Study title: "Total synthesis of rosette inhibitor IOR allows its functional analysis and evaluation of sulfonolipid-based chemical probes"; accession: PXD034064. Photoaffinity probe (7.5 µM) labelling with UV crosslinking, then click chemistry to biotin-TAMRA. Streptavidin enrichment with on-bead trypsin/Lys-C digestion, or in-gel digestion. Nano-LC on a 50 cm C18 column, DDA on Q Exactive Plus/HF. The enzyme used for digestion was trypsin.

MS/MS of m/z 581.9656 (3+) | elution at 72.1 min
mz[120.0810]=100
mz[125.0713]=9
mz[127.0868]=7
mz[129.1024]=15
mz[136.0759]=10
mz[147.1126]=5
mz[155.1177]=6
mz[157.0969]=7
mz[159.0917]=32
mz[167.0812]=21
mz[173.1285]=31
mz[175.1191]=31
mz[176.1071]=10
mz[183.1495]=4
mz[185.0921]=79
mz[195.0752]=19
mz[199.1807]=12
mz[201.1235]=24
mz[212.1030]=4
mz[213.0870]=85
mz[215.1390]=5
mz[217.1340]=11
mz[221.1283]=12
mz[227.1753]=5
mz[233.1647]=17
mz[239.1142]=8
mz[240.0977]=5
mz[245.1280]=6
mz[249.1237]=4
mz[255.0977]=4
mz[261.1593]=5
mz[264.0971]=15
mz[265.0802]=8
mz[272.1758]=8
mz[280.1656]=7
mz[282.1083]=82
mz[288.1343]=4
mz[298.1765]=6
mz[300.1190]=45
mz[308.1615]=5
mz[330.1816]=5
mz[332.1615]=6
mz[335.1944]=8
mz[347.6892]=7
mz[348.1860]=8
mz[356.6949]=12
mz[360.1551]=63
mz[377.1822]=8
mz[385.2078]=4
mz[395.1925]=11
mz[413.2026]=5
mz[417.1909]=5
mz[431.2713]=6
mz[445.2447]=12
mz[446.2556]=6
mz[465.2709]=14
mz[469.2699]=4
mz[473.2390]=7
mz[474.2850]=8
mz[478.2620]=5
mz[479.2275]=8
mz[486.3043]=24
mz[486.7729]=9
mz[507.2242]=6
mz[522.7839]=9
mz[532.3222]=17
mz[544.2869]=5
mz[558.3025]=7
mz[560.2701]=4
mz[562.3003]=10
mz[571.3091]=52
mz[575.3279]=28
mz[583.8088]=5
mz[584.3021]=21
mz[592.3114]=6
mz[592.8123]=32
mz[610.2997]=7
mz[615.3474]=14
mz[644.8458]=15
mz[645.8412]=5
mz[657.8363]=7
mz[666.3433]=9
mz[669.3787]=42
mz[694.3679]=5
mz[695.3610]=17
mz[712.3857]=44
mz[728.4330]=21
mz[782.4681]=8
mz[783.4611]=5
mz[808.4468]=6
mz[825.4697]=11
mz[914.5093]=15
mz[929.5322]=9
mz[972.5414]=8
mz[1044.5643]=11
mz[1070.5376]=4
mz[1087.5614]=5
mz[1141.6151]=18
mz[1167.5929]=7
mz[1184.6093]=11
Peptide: DPSLFPDFIHTQK[Carbamyl]R 0.85
Modifications: carbamylation on K13
Molecular formula: C79H118N22O23
Mass error: +0.5 ppm
Matched intensity: 63%
Protein's organism: Salpingoeca rosetta
Neutral mass: 1742.875 Da
Marked peaks:
* 120.0810 = F immonium
* 173.1285 = SL-28 internal
* 175.1191 = y1
* 185.0921 = a2
* 195.0752 = b2-18
* 201.1235 = SL internal
* 213.0870 = b2
* 217.1340 = FP-28 internal
* 233.1647 = LF-28 internal
* 239.1142 = HT internal
* 245.1280 = FP internal
* 261.1593 = LF internal
* 280.1656 = PSL-18 internal
* 282.1083 = b3-18
* 298.1765 = PSL internal
* 300.1190 = b3
* 347.6892 = y5-18^2
* 348.1860 = y5-17^2
* 356.6949 = y5^2
* 360.1551 = FPD internal
* 385.2078 = a4
* 395.1925 = b4-18
* 413.2026 = b4
* 445.2447 = PSLF internal
* 473.2390 = LFPD internal
* 474.2850 = y3
* 478.2620 = y7-17^2
* 486.7729 = y7^2
* 507.2242 = FPDF internal
* 544.2869 = y8^2
* 558.3025 = y4-17
* 560.2701 = b5
* 575.3279 = y4
* 583.8088 = y9-18^2
* 584.3021 = y9-17^2
* 592.8123 = y9^2
* 610.2997 = PDFIH internal
* 657.8363 = y10-17^2
* 666.3433 = y10^2
* 694.3679 = y5-18
* 695.3610 = y5-17
* 712.3857 = y5
* 808.4468 = y6-17
* 825.4697 = y6
* 972.5414 = y7
* 1070.5376 = y8-17
* 1087.5614 = y8
* 1167.5929 = y9-17
* 1184.6093 = y9